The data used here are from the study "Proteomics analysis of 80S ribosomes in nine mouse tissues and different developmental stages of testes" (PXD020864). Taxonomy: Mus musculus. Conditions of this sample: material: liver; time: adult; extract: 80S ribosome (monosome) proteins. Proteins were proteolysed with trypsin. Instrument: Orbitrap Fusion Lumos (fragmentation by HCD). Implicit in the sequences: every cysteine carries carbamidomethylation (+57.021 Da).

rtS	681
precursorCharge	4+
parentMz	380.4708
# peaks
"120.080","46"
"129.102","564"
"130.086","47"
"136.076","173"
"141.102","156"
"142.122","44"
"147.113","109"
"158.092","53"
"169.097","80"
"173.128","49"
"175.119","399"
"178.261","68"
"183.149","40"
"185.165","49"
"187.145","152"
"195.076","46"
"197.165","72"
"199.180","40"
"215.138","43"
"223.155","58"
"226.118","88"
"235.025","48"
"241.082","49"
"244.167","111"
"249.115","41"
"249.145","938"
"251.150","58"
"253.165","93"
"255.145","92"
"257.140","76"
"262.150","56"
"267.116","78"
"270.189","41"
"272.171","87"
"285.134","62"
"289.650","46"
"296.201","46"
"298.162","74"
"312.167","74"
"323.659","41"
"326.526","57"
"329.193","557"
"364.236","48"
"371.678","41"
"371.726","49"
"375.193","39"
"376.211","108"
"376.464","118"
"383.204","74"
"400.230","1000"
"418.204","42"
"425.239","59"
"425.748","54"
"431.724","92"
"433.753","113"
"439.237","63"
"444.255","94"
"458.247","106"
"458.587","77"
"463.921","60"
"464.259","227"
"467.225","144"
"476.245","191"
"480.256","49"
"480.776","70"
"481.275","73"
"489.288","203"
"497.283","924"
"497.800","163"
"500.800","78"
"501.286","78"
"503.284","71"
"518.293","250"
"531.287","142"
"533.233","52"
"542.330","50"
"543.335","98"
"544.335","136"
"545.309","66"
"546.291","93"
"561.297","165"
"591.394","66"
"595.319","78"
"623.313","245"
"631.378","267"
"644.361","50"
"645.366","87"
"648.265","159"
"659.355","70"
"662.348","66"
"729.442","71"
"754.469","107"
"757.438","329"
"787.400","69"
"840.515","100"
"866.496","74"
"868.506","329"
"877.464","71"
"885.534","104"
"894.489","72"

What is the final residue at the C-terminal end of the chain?
The residue is arginine (R).

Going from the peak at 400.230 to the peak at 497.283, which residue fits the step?
The interval measures 97.053 and matches proline (P), residue mass 97.053.

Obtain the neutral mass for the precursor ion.
1517.854 Da, where the mass equals 4 times (m/z − 1.00728).

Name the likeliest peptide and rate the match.
KLRPLYNHPAGPR (prob. 0.99)

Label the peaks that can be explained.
{"136.076": "imm(Y)", "141.102": "int. PA-28", "158.092": "y_1-17", "169.097": "int. PA", "175.119": "y_1", "226.118": "int. PAG", "249.145": "y_5^2+", "255.145": "y_2-17", "272.171": "y_2", "296.201": "b_5-17^2+", "312.167": "y_3-17", "329.193": "y_3", "376.211": "prec-17^4+", "376.464": "prec-17^4+ isotope", "383.204": "y_4-17", "400.230": "y_4", "464.259": "y_12^3+", "480.256": "y_5-17", "497.283": "y_5", "503.284": "b_8-17^2+", "561.297": "y_10^2+", "591.394": "b_5-17", "868.506": "b_7-17", "885.534": "b_7"}

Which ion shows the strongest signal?
m/z 400.230, ion y_4, the last 4 residues (AGPR), charge 1+.

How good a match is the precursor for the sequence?
Since the calculated m/z is 380.4718, the error works out to -2.5 ppm.

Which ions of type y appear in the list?
y1, y2, y3, y4, y5, y10 and y12.